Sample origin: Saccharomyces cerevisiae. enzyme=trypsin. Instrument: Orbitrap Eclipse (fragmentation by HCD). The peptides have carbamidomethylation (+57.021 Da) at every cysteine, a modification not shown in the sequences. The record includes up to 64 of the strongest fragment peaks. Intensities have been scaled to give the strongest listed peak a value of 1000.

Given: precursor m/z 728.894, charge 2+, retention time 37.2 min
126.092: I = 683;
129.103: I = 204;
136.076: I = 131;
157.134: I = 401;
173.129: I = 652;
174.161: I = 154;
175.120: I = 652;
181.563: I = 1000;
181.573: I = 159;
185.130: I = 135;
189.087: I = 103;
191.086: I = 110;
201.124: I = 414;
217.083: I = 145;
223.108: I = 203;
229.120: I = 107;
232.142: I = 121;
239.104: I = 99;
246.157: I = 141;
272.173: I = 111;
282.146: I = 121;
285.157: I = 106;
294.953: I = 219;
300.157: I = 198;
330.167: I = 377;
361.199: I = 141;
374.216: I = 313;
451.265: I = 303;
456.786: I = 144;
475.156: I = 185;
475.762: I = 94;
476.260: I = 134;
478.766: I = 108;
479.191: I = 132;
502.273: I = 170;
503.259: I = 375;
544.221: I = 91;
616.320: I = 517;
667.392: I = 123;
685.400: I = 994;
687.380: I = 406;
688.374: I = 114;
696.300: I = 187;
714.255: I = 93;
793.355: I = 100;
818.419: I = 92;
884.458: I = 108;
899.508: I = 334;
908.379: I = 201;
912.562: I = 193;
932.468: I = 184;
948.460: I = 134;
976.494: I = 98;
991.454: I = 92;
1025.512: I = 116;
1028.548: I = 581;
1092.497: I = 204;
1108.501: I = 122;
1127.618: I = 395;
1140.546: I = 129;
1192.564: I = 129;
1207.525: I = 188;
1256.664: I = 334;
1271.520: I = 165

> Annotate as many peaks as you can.
175.12 -> y1 +R, 246.16 -> y2 +A, 374.22 -> y3 +Q, 502.27 -> y4 +Q, 616.32 -> y5 +N, 899.51 -> y7 +K(ac)I, 1028.55 -> y8 +E, 1127.62 -> y9 +V, 1256.66 -> y10 +E, 201.12 -> b2 +SI, 330.17 -> b3 +E, 173.13 -> a2, 126.09 -> K(ac)-NH3 immonium

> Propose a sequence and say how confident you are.
- SIEVEK(ac)INQQAR 99%

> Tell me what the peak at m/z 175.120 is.
The ion at m/z 175.120 is y1, corresponding to the last residue (R), charge 1+.

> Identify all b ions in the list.
b2 and b3.

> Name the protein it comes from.
MAP kinase kinase kinase SSK2 (SSK2, P53599), residues 1187 to 1198.

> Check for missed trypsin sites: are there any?
No missed cleavages.